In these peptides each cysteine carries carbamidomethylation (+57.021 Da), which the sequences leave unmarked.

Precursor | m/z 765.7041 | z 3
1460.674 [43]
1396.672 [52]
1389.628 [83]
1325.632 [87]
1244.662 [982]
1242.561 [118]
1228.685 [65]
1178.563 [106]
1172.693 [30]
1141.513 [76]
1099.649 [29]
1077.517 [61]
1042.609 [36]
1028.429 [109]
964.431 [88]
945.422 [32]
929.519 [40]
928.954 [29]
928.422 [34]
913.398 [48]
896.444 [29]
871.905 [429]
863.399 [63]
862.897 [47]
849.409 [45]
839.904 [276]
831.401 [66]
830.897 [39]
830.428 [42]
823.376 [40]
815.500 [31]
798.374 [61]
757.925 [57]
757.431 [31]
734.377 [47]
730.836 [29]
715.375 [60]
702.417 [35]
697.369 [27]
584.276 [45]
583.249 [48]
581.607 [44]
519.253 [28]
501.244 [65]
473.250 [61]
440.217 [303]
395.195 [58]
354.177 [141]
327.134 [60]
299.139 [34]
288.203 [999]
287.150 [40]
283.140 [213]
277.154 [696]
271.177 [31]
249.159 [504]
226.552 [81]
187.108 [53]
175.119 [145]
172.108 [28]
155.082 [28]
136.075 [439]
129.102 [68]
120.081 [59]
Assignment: IYYIPGQAFTIDDSKSSSM[Oxidation]R
Chance of being right: 99%
Mods: oxidation on M19
Molecular formula: C101H155N25O34S
Bond coverage: 13 of 19
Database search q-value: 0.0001
Protein: Transcriptional regulator with HTH domain and aminotransferase domain (Ferpe_0343, H9UAE1)
Location: 360-379
Organism: Fervidobacterium pennivorans
Explained peaks:
  175.119 y1+
  583.249 y5+
  798.374 y7+
  913.398 y8+
  1028.429 y9+
  1141.513 y10+
  1242.561 y11+
  1389.628 y12+
  1460.674 y13+
  730.836 y13++
  823.376 y15++
  871.905 y16++
  277.154 b2+
  440.217 b3+
  519.253 y5-CH4SO+
  734.377 y7-CH4SO+
  849.409 y8-CH4SO+
  964.431 y9-CH4SO+
  1077.517 y10-CH4SO+
  1178.563 y11-CH4SO+
  1325.632 y12-CH4SO+
  1396.672 y13-CH4SO+
  839.904 y16-CH4SO++
  862.897 y16-H2O++
  249.159 a2+
  155.082 internal PG
  283.140 internal PGQ
  299.139 internal YY-CO
  327.134 internal YY
  354.177 internal PGQA
  501.244 internal PGQAF
  120.081 imm F
  136.075 imm Y
  863.399 y16-H2O++ iso1
Probable second peptide in the scan: FREGNLIVLSDIR (2+, m/z 766.43): y2+ 288.203, y6+ 702.417, y7+ 815.500, b8+ 929.519, b9+ 1042.609, y10+ 1099.649, y11+ 1228.685, b11+ 1244.662

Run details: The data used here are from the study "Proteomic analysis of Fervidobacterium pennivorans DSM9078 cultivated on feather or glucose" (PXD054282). Species sampled: Fervidobacterium pennivorans DSM 9078. Sample conditions: strain: DSM 9078; genome: CP003260. Protease: trypsin. The measurements were made on Orbitrap Exploris 480.